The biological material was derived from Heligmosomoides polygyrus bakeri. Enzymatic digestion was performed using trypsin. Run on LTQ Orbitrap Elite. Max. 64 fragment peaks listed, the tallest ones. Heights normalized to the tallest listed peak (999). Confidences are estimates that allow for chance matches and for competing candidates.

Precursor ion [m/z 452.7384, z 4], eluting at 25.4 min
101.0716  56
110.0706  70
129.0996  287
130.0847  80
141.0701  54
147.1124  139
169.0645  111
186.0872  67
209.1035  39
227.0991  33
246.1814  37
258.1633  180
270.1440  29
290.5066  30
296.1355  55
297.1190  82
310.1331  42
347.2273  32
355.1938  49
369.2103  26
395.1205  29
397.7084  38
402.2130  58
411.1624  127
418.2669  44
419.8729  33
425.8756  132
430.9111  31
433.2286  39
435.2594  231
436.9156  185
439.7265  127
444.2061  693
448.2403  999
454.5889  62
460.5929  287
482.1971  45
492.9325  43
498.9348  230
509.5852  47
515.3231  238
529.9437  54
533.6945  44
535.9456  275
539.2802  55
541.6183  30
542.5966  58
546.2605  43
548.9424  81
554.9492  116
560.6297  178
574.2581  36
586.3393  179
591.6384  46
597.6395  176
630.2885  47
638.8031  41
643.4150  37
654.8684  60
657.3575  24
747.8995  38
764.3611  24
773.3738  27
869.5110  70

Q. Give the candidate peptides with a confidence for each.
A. QGQDAHSSKPEKPATVK
Assignment confidence: 0.99

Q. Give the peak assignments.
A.
mz,ion
101.0716,a_1
110.0706,immonium H
130.0847,y_1-17
147.1124,y_1
186.0872,b_2
209.1035,AH internal
246.1814,y_2
258.1633,y_5^2+
270.1440,PAT internal
290.5066,y_8^3+
296.1355,b_3-18
297.1190,b_3-17
310.1331,b_6-18^2+
347.2273,y_3
411.1624,b_4-18
418.2669,y_4
435.2594,y_8^2+
436.9156,y_12^3+
448.2403,parent-18^4+
460.5929,y_13^3+
482.1971,b_5-18
498.9348,y_14^3+
515.3231,y_5
541.6183,y_15^3+
560.6297,y_16^3+
574.2581,b_11-18^2+
586.3393,y_11^2+
638.8031,b_12-17^2+
643.4150,y_6
654.8684,y_12^2+
747.8995,y_14^2+
773.3738,b_15-17^2+
869.5110,y_8

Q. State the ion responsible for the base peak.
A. The ion parent-18^4+ gives the peak at m/z 448.2403; it corresponds to the whole peptide after loss of water.

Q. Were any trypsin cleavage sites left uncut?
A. No site was missed.